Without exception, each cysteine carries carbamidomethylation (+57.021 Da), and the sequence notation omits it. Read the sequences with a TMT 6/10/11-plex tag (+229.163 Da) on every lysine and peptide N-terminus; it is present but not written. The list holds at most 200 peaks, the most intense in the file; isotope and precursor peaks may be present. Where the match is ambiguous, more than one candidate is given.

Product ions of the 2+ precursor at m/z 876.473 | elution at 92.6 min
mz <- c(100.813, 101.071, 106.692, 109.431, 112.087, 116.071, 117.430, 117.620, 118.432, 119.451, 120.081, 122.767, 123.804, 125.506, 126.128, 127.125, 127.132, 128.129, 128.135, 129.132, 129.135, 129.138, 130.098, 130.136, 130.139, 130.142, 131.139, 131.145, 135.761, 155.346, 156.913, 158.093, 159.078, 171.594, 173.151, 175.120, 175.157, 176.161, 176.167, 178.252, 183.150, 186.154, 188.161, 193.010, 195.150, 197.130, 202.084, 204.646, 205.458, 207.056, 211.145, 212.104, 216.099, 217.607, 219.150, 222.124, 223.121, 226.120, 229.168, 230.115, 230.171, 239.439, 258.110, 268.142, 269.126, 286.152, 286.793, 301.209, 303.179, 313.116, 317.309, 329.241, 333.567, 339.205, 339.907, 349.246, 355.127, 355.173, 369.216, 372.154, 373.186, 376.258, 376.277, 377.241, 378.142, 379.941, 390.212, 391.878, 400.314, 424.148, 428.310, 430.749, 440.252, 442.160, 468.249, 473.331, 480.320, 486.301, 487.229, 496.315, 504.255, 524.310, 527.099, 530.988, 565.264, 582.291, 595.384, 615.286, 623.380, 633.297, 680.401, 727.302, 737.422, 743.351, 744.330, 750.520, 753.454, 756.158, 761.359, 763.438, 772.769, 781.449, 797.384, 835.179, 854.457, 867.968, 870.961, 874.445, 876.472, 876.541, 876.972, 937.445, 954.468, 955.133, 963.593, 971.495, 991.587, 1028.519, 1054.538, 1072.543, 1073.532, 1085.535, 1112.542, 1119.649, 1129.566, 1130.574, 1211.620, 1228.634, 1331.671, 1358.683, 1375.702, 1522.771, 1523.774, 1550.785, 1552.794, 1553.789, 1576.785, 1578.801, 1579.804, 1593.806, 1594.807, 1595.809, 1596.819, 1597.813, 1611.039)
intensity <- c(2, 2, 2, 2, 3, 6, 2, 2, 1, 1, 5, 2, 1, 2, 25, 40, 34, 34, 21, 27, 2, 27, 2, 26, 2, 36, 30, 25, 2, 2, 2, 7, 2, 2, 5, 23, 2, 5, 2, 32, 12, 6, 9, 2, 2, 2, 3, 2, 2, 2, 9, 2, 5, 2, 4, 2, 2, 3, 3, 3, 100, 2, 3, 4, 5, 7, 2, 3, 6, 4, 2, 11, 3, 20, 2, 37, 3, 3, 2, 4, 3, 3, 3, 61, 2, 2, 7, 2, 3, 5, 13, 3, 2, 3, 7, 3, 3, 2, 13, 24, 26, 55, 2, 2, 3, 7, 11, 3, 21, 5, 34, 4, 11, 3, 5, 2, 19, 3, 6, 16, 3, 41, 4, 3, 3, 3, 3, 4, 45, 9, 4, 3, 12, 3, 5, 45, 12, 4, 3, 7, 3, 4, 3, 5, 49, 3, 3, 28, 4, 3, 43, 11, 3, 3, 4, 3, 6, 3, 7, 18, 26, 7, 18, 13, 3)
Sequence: FFVGTPIQENSQR, 0.99
Mods: only the fixed ones | Formula: C76[13C]4H123N20[15N]O23 | Calculated mass: 1750.9205 Da | Backbone bonds with an ion: 12 of 12 | Protein: C4-dicarboxylate transporter/malic acid transport protein (Dhaf_0897, B8FY73) | Protein's organism: Desulfitobacterium hafniense | Measured neutral mass: 1750.931 Da | Residues the ladder does not order: none
Peak labels: {"175.120": "y1", "303.179": "y2", "390.212": "y3", "504.255": "y4", "633.297": "y5", "761.359": "y6", "874.445": "y7", "971.495": "y8", "1072.543": "y9", "1129.566": "y10", "1228.634": "y11", "1375.702": "y12", "377.241": "b1", "524.310": "b2", "623.380": "b3", "680.401": "b4", "781.449": "b5", "991.587": "b7", "1119.649": "b8", "158.093": "y1-NH3", "286.152": "y2-NH3", "373.186": "y3-NH3", "487.229": "y4-NH3", "615.286": "y5-H2O", "743.351": "y6-H2O", "744.330": "y6-NH3", "954.468": "y8-NH3", "1054.538": "y9-H2O", "1112.542": "y10-NH3", "1358.683": "y12-NH3", "763.438": "b5-H2O", "349.246": "a1", "496.315": "a2", "595.384": "a3", "753.454": "a5", "963.593": "a7", "876.472": "prec++", "159.078": "internal-GT", "183.150": "internal-PI-CO", "202.084": "internal-NS", "211.145": "internal-PI", "216.099": "internal-SQ", "230.115": "internal-QE-CO", "258.110": "internal-QE", "339.205": "internal-PIQ", "369.216": "internal-GTPI", "372.154": "internal-QEN", "440.252": "internal-TPIQ", "468.249": "internal-PIQE", "582.291": "internal-PIQEN", "101.071": "immonium Q", "112.087": "immonium R-NH3", "120.081": "immonium F", "230.171": "tag ion", "126.128": "reporter", "127.125": "reporter", "127.132": "reporter", "128.129": "reporter", "128.135": "reporter", "129.132": "reporter", "129.135": "reporter", "129.138": "reporter", "130.136": "reporter", "130.139": "reporter", "130.142": "reporter", "131.139": "reporter", "131.145": "reporter", "876.972": "prec++ isotope", "1130.574": "y10 isotope"}

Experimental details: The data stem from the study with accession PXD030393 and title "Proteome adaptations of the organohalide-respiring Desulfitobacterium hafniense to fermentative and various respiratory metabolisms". Organism(s): Desulfitobacterium hafniense DCB-2. Conditions of this sample: strain: DCB-2; material: cells; extract: OFF-Gel peptide fraction; fraction: 07. Digestion was done with trypsin. Setup: Orbitrap Fusion Lumos, HCD.